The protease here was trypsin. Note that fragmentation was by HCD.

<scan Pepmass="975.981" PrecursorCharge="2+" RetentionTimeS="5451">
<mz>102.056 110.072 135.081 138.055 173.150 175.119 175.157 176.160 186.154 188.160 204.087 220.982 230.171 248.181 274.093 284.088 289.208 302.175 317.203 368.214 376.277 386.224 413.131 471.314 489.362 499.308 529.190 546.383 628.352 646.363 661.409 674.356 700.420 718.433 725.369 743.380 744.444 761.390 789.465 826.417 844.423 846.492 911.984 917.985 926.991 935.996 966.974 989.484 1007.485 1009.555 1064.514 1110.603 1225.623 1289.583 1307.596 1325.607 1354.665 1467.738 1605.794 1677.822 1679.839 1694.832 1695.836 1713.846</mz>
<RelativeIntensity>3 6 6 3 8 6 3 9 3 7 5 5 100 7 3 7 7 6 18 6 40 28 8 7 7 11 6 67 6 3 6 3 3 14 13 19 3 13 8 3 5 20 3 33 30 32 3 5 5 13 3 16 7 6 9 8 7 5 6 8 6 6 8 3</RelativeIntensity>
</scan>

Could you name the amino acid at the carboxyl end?
The residue is lysine (K).

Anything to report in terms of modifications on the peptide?
The answer is yes: a TMT 6/10/11-plex tag on the N-terminus, phosphorylation on S2 and a TMT 6/10/11-plex tag on K14.

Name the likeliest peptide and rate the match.
(tmt)-SS(ph)LEDTYGAGDGLK(tmt)
Estimated confidence: very strong

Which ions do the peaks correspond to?
376.277,y1
489.362,y2
546.383,y3
661.409,y4
718.433,y5
789.465,y6
846.492,y7
1009.555,y8
1110.603,y9
1225.623,y10
1354.665,y11
317.203,b1
700.420,y5-H2O
386.224,b2-H3PO4
499.308,b3-H3PO4
628.352,b4-H3PO4
743.380,b5-H3PO4
844.423,b6-H3PO4
1007.485,b7-H3PO4
1064.514,b8-H3PO4
1307.596,b11-H3PO4
289.208,a1
926.991,parent-H3PO4²⁺
966.974,parent-H2O²⁺
102.056,imm E
230.171,tag ion

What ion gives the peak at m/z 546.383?
The peak at m/z 546.383 belongs to y3, i.e. the last 3 residues (GLK), charge 1+.

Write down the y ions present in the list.
y1, y2, y3, y4, y5, y6, y7, y8, y9, y10 and y11.